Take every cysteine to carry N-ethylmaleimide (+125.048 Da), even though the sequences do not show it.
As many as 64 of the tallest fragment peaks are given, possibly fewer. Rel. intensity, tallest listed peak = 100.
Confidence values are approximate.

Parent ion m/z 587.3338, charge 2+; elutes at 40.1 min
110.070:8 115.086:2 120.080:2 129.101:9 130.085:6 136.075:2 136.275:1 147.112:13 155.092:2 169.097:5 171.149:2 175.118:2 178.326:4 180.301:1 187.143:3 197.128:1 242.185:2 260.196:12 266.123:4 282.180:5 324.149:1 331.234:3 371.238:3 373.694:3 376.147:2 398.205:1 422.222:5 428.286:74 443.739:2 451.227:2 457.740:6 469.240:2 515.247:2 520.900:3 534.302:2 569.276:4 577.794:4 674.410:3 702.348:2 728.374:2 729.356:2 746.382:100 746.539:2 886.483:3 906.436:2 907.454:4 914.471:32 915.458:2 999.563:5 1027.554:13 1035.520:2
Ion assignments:
- 147.11: y1 +K
- 260.20: y2 +I
- 331.23: y3 +A
- 428.29: y4 +P
- 371.24: b3 +TIR
- 534.30: b4 +Y
- 746.38: b6 +PD
- 373.69: b6++
- 422.22: b7++ +P
- 914.47: b8 +A
- 457.74: b8++
- 1027.55: b9 +I
- 129.10: y1-H2O
- 130.09: y1-NH3
- 242.19: y2-H2O
- 197.13: b2-H2O
- 728.37: b6-H2O
- 729.36: b6-NH3
- 187.14: a2
- 999.56: a9
- 169.10: internal PA
- 282.18: internal PAI
- 376.15: internal YPD
- 136.08: Imm-Y
Match: TIRYPDPAIK
Posterior probability: 0.99
Modifications: none; Chemical formula: C54H88N14O15; Monoisotopic mass: 1172.6554 Da; Intensity explained: 82%; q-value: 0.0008; Order taken from the database: T1-R3, P5-D6

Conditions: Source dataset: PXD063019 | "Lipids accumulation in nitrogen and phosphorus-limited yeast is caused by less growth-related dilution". Organisms in this study: Yarrowia lipolytica and Rhodotorula toruloides. Experimental condition: strain: IFO0880; material: cells; method: label-free data-dependent acquisition, Orbitrap Fusion Lumos. enzyme=trypsin. Fragmentation = HCD.